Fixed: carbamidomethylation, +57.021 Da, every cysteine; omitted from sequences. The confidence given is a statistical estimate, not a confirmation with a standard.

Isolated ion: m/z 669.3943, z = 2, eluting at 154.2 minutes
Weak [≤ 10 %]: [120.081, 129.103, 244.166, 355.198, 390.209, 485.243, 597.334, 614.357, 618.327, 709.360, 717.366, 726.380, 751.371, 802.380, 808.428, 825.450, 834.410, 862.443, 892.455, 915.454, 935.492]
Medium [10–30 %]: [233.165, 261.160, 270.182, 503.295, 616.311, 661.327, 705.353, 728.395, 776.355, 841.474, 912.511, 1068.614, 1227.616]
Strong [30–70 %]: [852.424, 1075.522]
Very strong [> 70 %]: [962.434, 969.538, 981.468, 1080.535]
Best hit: GVLVGALNQLEPK
Estimated confidence: 99%
Elemental formula: C60H104N16O18 | Calculated mass: 1336.7715 Da | Mass error: +1.9 ppm | Cleavages seen: 7 of 12
Peak assignments: {"129.103": "a2", "244.166": "y2", "270.182": "b3", "355.198": "y3-H2O", "597.334": "y5-NH3", "614.357": "y5", "728.395": "y6", "841.474": "y7", "912.511": "y8", "969.538": "y9", "1068.614": "y10"}

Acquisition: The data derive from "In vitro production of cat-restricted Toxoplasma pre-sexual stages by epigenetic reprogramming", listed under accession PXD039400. Species listed for the study: Homo sapiens and Toxoplasma gondii RH. Recorded for this sample: strain: RH AP2XII-1 mAID / AP2XI-2 mAID; material: infected human foreskin fibroblast cells; genotype: AP2XII-1 and AP2XI-2 conditional double knockdown (auxin-inducible degron); treatment: indole-3-acetic acid (AP2 depletion); time: 48 h; medium: DMEM with 10% fetal bovine serum. Proteins were cut into peptides with trypsin. Instrument used: Q Exactive HF.